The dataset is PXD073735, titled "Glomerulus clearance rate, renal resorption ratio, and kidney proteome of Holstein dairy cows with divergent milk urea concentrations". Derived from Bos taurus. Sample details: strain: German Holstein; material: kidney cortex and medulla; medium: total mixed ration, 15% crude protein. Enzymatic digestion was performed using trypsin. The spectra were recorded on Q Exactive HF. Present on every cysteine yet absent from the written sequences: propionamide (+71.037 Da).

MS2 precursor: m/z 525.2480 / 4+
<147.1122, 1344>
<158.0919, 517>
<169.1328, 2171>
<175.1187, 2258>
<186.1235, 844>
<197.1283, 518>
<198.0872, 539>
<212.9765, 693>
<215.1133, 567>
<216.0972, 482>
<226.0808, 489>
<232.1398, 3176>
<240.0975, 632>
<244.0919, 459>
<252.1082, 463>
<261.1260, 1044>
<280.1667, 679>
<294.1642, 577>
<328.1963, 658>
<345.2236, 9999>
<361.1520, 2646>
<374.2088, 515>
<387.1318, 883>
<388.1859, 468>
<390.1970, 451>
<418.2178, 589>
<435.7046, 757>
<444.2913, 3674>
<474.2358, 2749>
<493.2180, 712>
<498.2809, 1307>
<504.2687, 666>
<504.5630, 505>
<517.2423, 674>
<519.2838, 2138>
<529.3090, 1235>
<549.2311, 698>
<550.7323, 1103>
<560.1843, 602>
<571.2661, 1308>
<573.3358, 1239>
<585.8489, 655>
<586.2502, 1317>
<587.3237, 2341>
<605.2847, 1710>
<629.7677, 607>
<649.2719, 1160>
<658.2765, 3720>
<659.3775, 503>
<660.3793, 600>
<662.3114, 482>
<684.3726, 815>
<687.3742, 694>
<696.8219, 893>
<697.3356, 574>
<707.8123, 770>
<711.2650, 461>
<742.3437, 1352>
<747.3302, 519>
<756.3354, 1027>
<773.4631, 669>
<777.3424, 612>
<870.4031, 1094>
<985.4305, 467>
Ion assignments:
| m/z | ion |
|---|---|
| 147.1122 | y1 +K |
| 390.1970 | y3 +NE |
| 605.2847 | y5 +SQ |
| 742.3437 | y6 +H |
| 870.4031 | y8 +GA |
| 435.7046 | y8(2+) |
| 985.4305 | y9 +D |
| 493.2180 | y9(2+) |
| 550.7323 | y10(2+) +D |
| 586.2502 | y11(2+) +A |
| 629.7677 | y12(2+) +S |
| 658.2765 | y13(2+) +G |
| 707.8123 | y14(2+) +V |
| 756.3354 | y15(2+) +P |
| 504.5630 | y15(3+) |
| 361.1520 | b3 +NVM(+15.99) |
| 474.2358 | b4 +L |
| 587.3237 | b5 +L |
| 684.3726 | b6 +P |
| 649.2719 | y13-18(2+) |
| 747.3302 | y15-18(2+) |
| 186.1235 | a2 |
| 198.0872 | int. GSA-18 |
| 216.0972 | int. GSA |
| 244.0919 | int. DGA |
| 374.2088 | int. M(+15.99)LL |
Possible sequences:
#1 NVM(+15.99)LLPVGSADDGAHSQNEK	0.90
Modified residues: oxidation on M3 | Chemical formula: C86H140N26O33S | Calculated monoisotopic mass: 2096.9797 Da | Backbone bonds with an ion: 14 of 19 | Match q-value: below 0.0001 | From protein: Cytosolic non-specific dipeptidase (CNDP2, Q3ZC84) | Position in protein: 431-450 | Species: Bos taurus